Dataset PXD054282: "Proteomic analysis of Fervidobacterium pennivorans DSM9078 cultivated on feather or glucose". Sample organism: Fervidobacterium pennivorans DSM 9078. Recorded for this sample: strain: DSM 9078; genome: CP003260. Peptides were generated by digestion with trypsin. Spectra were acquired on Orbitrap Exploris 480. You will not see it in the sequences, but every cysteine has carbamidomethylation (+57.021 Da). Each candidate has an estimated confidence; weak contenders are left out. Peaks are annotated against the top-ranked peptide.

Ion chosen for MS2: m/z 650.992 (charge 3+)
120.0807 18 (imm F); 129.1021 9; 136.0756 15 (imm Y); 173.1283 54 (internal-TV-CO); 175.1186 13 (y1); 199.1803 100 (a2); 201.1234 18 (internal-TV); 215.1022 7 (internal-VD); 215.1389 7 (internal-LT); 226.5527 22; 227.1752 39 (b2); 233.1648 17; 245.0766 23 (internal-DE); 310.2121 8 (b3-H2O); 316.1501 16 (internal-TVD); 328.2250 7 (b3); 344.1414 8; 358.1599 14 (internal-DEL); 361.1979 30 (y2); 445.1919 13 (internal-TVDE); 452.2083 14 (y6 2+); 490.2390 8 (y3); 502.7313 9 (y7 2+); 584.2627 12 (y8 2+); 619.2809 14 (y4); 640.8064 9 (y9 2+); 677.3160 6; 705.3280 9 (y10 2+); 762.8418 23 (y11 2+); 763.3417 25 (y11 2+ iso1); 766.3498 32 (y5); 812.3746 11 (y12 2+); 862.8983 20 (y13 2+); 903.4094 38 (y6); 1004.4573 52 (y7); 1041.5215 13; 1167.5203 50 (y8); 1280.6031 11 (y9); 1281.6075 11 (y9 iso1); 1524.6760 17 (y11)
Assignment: LLTVDELYTHFEEWR
Assignment confidence: 99%
Calculated mass: 1949.9523 Da; Intensity explained: 91%; Cleavages seen: 13 of 14; Protein's organism: Fervidobacterium pennivorans; Order taken from the database: none